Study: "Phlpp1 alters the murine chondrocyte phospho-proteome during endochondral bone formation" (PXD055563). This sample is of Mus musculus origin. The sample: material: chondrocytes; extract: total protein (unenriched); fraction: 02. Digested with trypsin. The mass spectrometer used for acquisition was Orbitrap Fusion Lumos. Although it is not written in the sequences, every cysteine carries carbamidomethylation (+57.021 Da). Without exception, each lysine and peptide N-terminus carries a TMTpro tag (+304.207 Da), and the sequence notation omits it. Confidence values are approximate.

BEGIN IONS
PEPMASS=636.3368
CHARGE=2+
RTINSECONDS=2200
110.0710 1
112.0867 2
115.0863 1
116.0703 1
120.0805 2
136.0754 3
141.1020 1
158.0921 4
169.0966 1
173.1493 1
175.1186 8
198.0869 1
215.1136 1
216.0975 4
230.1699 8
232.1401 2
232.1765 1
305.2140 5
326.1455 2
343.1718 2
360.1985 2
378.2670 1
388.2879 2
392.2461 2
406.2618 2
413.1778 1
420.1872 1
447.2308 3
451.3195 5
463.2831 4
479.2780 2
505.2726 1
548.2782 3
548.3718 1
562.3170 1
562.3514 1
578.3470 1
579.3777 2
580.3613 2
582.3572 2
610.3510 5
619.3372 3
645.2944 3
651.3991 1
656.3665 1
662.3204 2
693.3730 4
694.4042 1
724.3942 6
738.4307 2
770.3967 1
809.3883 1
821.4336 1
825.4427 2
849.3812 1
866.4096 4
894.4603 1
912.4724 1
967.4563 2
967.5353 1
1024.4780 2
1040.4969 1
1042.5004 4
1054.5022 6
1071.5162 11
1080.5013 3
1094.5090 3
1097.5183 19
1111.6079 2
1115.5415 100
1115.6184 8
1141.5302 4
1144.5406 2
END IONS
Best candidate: TGFNTSQGR
Chance of being right: 99%
Formula: C47[13C]7H87N15[15N]2O18; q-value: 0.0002; Protein: Endoplasmic reticulum transmembrane helix translocase (Atp13a1, Q9EPE9); Location: 414-422; Species: Mus musculus; Neutral mass: 1270.659 Da; Order not shown by the fragments: none
Peak labels: 112.0867 -> imm. R-NH3; 120.0805 -> imm. F; 158.0921 -> y1-NH3+; 175.1186 -> y1+; 215.1136 -> y2-NH3+; 232.1401 -> y2+; 305.2140 -> intact tag; 343.1718 -> y3-NH3+; 360.1985 -> y3+; 378.2670 -> a1+; 406.2618 -> b1+; 420.1872 -> internal GFNT; 447.2308 -> y4+; 463.2831 -> b2+; 548.2782 -> y5+; 582.3572 -> a3+; 610.3510 -> b3+; 645.2944 -> y6-NH3+; 662.3204 -> y6+; 724.3942 -> b4+; 809.3883 -> y7+; 825.4427 -> b5+; 849.3812 -> y8-NH3+; 866.4096 -> y8+; 894.4603 -> b6-H2O+; 912.4724 -> b6+